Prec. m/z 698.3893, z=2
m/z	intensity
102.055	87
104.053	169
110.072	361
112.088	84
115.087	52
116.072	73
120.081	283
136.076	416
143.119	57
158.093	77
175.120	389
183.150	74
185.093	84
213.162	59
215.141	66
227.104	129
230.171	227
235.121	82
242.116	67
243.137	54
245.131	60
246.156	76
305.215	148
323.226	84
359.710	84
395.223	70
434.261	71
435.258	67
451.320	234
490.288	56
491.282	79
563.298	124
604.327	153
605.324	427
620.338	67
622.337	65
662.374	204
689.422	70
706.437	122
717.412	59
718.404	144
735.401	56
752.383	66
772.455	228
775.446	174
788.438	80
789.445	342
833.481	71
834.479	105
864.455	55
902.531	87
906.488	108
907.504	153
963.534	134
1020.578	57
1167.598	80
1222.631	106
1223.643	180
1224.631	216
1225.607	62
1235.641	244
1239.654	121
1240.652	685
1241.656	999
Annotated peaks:
175.12 → y1
246.16 → y2
490.29 → y4
833.48 → y7
434.26 → b1
563.30 → b2
662.37 → b3
775.45 → b4
906.49 → b5
158.09 → y1-NH3
102.06 → Imm-E
104.05 → Imm-M
112.09 → Imm-R-NH3
305.22 → tag ion
Candidates, best first:
  [TMTpro]-EEVLMLMAR: 99%
Elemental formula: C54[13C]7H107N13[15N]2O17S2
Calculated mass: 1394.7586 Da
Matched intensity: 19%
Taxon: Mus musculus
Neutral mass: 1394.764 Da
Residues the ladder does not order: L6-M7

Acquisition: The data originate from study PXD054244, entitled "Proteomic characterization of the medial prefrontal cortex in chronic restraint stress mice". The sample is from Mus musculus. Recorded for this sample: material: medial prefrontal cortex. For digestion, trypsin was used. Instrument used: Orbitrap Fusion Lumos.